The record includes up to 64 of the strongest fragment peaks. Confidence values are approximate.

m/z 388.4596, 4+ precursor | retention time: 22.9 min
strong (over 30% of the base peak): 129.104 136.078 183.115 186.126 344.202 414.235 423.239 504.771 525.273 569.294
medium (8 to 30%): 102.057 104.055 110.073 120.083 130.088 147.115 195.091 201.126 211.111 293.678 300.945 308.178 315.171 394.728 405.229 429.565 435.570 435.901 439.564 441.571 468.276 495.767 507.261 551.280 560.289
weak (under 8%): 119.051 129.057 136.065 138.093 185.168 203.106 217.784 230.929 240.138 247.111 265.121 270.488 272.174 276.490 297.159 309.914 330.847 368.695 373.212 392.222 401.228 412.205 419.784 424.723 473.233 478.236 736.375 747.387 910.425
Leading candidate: EVGKEYGTTTGRPR
Assignment confidence: 0.99
Mods: none
Molecular formula: C65H107N21O23
Monoisotopic mass: 1549.7849 Da
Error: +15.7 ppm
Intensity explained: 54%
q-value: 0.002
Measured neutral mass: 1549.809 Da
Order not fixed by the main ion series: E1-V2, G3-K4, T10-R12, P13-R14
Marked peaks:
mz,ion
423.239,y8^2
136.078,imm(Y)
569.294,y10^2
186.126,GK internal
344.202,y6^2
504.771,y9^2
525.273,b5-H2O
414.235,b4
560.289,y10-H2O^2
495.767,y9-H2O^2
441.571,y12^3
394.728,y7^2
201.126,a2
102.057,a1
315.171,GKE internal
211.111,b2-H2O
293.678,y5^2
468.276,y4-NH3
272.174,y2
203.106,TT internal
297.159,GKE-H2O internal
478.236,GKEY internal

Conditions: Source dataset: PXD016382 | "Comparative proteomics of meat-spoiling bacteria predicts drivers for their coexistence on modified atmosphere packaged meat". The sample: material: bacterial cells; medium: meat simulation medium; time: exponential growth phase. The digesting enzyme was trypsin. MS2 spectra: HCD, acquired on Q Exactive HF-X.